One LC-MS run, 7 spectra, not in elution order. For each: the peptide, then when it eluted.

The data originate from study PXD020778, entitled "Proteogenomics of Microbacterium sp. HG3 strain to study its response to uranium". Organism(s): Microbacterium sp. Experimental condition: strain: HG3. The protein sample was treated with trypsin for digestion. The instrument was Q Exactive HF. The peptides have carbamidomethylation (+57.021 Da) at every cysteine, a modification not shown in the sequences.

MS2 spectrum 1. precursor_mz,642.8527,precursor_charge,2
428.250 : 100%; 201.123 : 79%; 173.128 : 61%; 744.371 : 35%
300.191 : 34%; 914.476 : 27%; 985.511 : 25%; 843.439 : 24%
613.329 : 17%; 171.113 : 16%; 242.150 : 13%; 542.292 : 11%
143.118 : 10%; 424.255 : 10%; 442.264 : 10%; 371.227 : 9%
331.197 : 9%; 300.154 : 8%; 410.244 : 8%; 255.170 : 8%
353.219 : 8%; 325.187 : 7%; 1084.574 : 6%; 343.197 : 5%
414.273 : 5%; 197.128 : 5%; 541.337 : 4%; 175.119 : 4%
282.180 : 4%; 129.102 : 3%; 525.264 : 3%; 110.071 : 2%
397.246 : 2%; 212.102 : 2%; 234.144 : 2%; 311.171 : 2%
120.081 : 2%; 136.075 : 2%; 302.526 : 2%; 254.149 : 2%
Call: SLVAAVMANPPSK [0.99]
Peak identities:
- 129.102: y1-H2O
- 143.118: internal VA-CO
- 171.113: internal VA
- 173.128: a2
- 201.123: b2
- 212.102: internal NP
- 234.144: y2
- 242.150: internal VAA
- 282.180: b3-H2O
- 300.191: b3
- 331.197: y3
- 353.219: b4-H2O
- 371.227: b4
- 414.273: a5
- 424.255: b5-H2O
- 428.250: y4
- 442.264: b5
- 525.264: y5-NH3
- 541.337: b6
- 542.292: y5
- 613.329: y6
- 744.371: y7
- 843.439: y8
- 914.476: y9
- 985.511: y10
- 1084.574: y11
RT: 53.4 min

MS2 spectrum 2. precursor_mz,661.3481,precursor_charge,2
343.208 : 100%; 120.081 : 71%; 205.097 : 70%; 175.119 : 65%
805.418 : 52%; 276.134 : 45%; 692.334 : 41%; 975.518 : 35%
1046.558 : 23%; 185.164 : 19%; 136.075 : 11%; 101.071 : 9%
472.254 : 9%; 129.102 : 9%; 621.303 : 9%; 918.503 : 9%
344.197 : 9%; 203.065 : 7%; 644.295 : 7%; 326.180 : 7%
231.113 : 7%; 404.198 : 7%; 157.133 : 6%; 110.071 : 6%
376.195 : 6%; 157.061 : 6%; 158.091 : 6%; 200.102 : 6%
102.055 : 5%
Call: FGAAGLLAYDPAR [0.99]
Peak identities:
- 120.081: imm. F
- 136.075: imm. Y
- 158.091: y1-NH3
- 175.119: y1
- 200.102: internal GAA
- 205.097: b2
- 276.134: b3
- 326.180: y3-NH3
- 343.208: y3
- 621.303: y5
- 692.334: y6
- 805.418: y7
- 918.503: y8
- 975.518: y9
- 1046.558: y10
RT: 77.2 min

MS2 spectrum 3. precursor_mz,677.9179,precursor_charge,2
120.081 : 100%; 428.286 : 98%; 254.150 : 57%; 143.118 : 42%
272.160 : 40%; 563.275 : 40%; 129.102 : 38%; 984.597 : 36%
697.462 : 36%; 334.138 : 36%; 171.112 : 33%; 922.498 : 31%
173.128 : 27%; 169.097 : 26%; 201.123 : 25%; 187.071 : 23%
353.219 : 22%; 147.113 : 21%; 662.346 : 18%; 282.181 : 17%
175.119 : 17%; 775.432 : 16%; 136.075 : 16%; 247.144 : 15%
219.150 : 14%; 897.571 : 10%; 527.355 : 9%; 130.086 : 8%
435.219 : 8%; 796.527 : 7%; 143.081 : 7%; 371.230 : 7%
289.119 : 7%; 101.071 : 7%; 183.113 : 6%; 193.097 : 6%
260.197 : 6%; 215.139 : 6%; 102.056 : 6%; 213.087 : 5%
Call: GITVSTVGLVPAIK [0.99]
Peak identities:
- 129.102: y1-H2O
- 130.086: y1-NH3
- 143.118: a2
- 147.113: y1
- 169.097: internal PA
- 171.112: b2
- 173.128: internal TV-CO
- 183.113: internal TV-H2O
- 201.123: internal TV
- 215.139: internal IT
- 254.150: b3-H2O
- 260.197: y2
- 272.160: b3
- 282.181: internal PAI
- 353.219: b4-H2O
- 371.230: b4
- 428.286: y4
- 527.355: y5
- 697.462: y7
- 796.527: y8
- 897.571: y9
- 984.597: y10
Probable second peptide in the scan: GEFVFLVGASGSGK, 2+, precursor 677.85. Ions: b2 187.071, b3 334.138, y5 435.219, y7 563.275, y8 662.346, y9 775.432, y10 922.498
RT: 77.6 min

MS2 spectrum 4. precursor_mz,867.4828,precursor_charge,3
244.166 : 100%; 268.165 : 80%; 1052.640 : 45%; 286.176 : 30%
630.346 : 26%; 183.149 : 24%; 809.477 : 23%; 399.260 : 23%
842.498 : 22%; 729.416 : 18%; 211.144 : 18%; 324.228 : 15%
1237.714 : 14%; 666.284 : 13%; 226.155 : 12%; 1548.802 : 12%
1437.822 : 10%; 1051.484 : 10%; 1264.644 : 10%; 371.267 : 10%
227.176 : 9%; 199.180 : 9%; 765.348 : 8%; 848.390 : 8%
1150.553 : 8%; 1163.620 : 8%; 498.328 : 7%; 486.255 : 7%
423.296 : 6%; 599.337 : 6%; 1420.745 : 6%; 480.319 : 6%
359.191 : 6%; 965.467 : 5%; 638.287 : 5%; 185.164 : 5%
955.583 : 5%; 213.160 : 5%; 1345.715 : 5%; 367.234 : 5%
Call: ATLLVEDGQHVTVGQPILVGTLDPK [0.99]
Peak identities:
- 183.149: internal PI-CO
- 185.164: internal LV-CO
- 199.180: internal LL-CO
- 211.144: internal PI
- 213.160: internal LV
- 226.155: y2-H2O
- 227.176: internal LL
- 244.166: y2
- 268.165: b3-H2O
- 286.176: b3
- 324.228: internal PIL
- 359.191: y3
- 371.267: a4
- 399.260: b4
- 423.296: internal PILV
- 480.319: b5-H2O
- 498.328: b5
- 630.346: y6
- 729.416: y7
- 842.498: y8
- 955.583: y9
- 1052.640: y10
- 1237.714: y12
- 1264.644: b12
- 1345.715: b13-H2O
- 1420.745: b14
- 1437.822: y14
- 1548.802: b15
RT: 83.2 min

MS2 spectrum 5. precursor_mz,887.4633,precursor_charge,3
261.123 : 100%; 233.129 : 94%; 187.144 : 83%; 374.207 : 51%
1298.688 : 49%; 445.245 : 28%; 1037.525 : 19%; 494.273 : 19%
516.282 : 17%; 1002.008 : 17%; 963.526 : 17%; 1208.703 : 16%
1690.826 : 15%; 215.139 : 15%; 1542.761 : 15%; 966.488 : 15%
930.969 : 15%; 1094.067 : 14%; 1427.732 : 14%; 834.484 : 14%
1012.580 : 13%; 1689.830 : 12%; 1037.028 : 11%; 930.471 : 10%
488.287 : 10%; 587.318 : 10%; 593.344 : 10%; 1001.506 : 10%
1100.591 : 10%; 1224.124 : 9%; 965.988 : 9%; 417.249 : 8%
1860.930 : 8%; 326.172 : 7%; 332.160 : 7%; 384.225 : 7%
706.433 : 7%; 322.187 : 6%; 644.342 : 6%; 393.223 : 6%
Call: TIPYLAAAGLFDEPTHEQLVTAFR [0.99]
Peak identities:
- 187.144: a2
- 215.139: b2
- 322.187: y2
- 374.207: internal IPY
- 393.223: y3
- 445.245: internal PYLA
- 494.273: y4
- 516.282: internal PYLAA
- 587.318: internal PYLAAA
- 593.344: y5
- 834.484: y7
- 930.471: y16^2
- 930.969: y16^2 iso1
- 963.526: y8
- 965.988: y17^2
- 966.488: y17^2 iso1
- 1001.506: y18^2
- 1002.008: y18^2 iso1
- 1037.028: y19^2
- 1037.525: y19^2 iso1
- 1100.591: y9
- 1298.688: y11
- 1427.732: y12
- 1542.761: y13
- 1689.830: y14
- 1690.826: y14 iso1
Probable second peptide in the scan: AFGSAPIDLPLELEPVPGAEKLELR, 3+, precursor 887.82. Ions: y3 417.249, b7 644.342, y9 1012.580, y11 1208.703
RT: 104.3 min

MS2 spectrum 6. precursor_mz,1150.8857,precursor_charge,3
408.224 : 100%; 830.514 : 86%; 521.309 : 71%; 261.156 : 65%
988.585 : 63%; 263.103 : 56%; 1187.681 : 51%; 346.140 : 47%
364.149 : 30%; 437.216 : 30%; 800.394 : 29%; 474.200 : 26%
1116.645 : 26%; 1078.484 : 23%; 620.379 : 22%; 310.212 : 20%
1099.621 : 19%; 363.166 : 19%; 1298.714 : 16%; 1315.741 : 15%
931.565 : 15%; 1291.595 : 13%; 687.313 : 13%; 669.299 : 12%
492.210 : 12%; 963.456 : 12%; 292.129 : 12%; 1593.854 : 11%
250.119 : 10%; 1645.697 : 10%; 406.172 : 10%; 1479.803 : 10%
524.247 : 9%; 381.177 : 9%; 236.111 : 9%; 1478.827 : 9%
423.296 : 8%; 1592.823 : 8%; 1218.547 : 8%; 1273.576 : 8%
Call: DFTQPGGPQSYIYDASMNYQAQGTPLVIFGGK [0.99]
Peak identities:
- 261.156: y3
- 263.103: b2
- 292.129: internal YQ
- 310.212: internal PLV
- 346.140: b3-H2O
- 363.166: internal YQA
- 364.149: b3
- 406.172: internal NYQ
- 408.224: y4
- 423.296: internal PLVI
- 437.216: internal PGGPQ
- 474.200: b4-H2O
- 492.210: b4
- 521.309: y5
- 524.247: internal PGGPQS
- 620.379: y6
- 830.514: y8
- 931.565: y9
- 988.585: y10
- 1099.621: y11-NH3
- 1116.645: y11
- 1187.681: y12
- 1273.576: b12-H2O
- 1291.595: b12
- 1298.714: y13-NH3
- 1315.741: y13
RT: 120.7 min

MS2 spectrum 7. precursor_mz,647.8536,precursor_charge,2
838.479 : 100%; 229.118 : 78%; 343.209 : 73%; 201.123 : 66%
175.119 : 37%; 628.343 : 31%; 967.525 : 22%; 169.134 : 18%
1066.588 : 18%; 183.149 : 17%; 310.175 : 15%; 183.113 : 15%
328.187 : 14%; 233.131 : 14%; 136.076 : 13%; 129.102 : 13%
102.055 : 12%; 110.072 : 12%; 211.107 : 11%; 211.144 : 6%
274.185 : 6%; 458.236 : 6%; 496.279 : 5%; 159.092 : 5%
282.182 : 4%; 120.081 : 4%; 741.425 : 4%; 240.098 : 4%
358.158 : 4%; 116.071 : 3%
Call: EVVEPLGLDPAR [0.99]
Peak identities:
- 102.055: a1
- 175.119: y1
- 183.149: internal PL-CO
- 201.123: a2
- 211.107: b2-H2O
- 211.144: internal PL
- 229.118: b2
- 310.175: b3-H2O
- 328.187: b3
- 343.209: y3
- 458.236: y4
- 496.279: internal PLGLD
- 628.343: y6
- 741.425: y7
- 838.479: y8
- 967.525: y9
- 1066.588: y10
RT: 62.4 min